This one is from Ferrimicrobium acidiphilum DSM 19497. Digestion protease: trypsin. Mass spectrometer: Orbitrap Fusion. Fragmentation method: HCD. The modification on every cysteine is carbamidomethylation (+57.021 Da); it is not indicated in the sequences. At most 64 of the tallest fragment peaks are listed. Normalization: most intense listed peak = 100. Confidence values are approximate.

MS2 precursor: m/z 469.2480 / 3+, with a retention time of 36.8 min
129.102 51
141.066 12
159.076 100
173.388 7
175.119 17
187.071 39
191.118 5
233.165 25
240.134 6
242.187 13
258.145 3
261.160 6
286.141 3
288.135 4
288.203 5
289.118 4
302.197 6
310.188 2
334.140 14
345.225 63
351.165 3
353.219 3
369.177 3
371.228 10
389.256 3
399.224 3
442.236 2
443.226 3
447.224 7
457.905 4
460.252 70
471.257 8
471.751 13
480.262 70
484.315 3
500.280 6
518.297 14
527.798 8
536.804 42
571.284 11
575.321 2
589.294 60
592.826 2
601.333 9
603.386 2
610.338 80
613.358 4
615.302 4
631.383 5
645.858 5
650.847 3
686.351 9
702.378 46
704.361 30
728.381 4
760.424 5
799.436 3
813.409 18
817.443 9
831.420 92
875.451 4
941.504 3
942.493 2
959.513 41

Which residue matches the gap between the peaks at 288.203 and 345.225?
Peak-to-peak difference 57.022; matches glycine (G), residue mass 57.021.

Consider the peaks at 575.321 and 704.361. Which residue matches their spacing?
A gap of 129.040 fits glutamate (E), residue mass 129.043.

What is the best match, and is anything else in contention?
DAFLKEIEDGIR - 99%

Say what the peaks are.
159.076 a2 | 175.119 y1 | 187.071 b2 | 233.165 int FL-CO | 240.134 int KE-H2O | 242.187 int LK | 258.145 int KE | 261.160 int FL | 286.141 int DGI | 288.203 y2 | 334.140 b3 | 345.225 y3 | 353.219 int LKE-H2O | 371.228 int LKE | 389.256 int FLK | 442.236 y4-H2O | 443.226 y4-NH3 | 447.224 b4 | 460.252 y4 | 471.257 y8-H2O²⁺ | 471.751 y8-NH3²⁺ | 480.262 y8²⁺ | 484.315 int LKEI | 518.297 int FLKE | 527.798 y9-H2O²⁺ | 536.804 y9²⁺ | 571.284 y5-H2O | 575.321 b5 | 589.294 y5 | 601.333 y10-H2O²⁺ | 610.338 y10²⁺ | 645.858 y11²⁺ | 686.351 b6-H2O | 702.378 y6 | 704.361 b6 | 799.436 b7-H2O | 813.409 y7-H2O | 817.443 b7 | 831.420 y7 | 941.504 y8-H2O | 942.493 y8-NH3 | 959.513 y8

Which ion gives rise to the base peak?
The ion a2 accounts for m/z 159.076: the first 2 residues (DA), charge 1+, minus CO.

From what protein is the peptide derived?
MarR family protein (FEAC_18720, A0A0D8FSY4), residues 10 to 21.

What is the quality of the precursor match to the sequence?
That is an error of -1.9 ppm, since the calculated m/z is 469.2489.